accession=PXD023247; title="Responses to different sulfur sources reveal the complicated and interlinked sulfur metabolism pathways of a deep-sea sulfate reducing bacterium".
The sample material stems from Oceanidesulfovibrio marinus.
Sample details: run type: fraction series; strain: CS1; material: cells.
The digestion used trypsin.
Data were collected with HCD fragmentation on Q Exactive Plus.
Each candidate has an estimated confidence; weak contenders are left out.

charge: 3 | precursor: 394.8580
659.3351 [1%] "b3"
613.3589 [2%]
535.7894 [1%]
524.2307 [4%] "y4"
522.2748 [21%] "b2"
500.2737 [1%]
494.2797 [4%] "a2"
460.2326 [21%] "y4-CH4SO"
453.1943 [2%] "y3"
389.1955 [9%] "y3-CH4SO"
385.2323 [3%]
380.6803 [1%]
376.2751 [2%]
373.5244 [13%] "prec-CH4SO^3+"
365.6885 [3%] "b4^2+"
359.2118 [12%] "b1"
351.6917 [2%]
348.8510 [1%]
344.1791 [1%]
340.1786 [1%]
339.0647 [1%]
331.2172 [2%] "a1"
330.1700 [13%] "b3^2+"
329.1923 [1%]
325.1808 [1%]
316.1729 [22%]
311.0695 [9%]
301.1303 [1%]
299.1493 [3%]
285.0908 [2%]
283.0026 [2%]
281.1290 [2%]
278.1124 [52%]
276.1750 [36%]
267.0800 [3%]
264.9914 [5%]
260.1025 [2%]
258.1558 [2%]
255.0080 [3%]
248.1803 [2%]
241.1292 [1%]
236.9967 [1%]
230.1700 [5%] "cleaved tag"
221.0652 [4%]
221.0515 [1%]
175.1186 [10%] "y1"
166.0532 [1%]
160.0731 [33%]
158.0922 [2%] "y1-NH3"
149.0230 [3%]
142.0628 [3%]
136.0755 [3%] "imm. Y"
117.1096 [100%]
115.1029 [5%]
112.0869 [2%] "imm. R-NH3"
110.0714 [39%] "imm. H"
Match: (tmt)-EYHAM(ox)MR 0.75 / (tmt)-EYHAMM(ox)R 0.25
Protein match: C4-type zinc ribbon domain-containing protein (DQK91_07110, A0A6P1ZM74)
Measured neutral mass: 1181.552 Da